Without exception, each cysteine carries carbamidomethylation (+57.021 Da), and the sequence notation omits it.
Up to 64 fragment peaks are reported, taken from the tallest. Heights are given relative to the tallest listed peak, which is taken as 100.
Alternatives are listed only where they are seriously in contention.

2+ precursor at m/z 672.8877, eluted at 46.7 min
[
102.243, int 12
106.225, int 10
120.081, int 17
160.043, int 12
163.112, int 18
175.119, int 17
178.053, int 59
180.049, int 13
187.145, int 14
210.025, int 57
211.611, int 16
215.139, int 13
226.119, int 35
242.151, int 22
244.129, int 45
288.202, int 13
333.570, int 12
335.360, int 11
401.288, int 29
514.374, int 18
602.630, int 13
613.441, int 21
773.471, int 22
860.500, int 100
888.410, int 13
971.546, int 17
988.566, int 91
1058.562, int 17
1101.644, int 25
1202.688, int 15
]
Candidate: AATLQSCVIIIR
Match confidence: 99%
Other possibilities: nothing close
Chemical formula: C58H105N17O17S | Error: +1.0 ppm | Bonds covered: 10 of 11 | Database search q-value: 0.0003 | Measured neutral mass: 1343.761 Da
Annotated peaks: 860.500 (y7) | 988.566 (y8) | 244.129 (b3) | 226.119 (b3-18) | 401.288 (y3) | 1101.644 (y9) | 242.151 (int LQ) | 773.471 (y6) | 613.441 (y5) | 514.374 (y4) | 175.119 (y1) | 971.546 (y8-17) | 1202.688 (y10) | 187.145 (int TL-28) | 215.139 (int TL) | 288.202 (y2)

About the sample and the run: Protein cleavage by trypsin. Fragmentation by HCD; spectra measured on Q Exactive.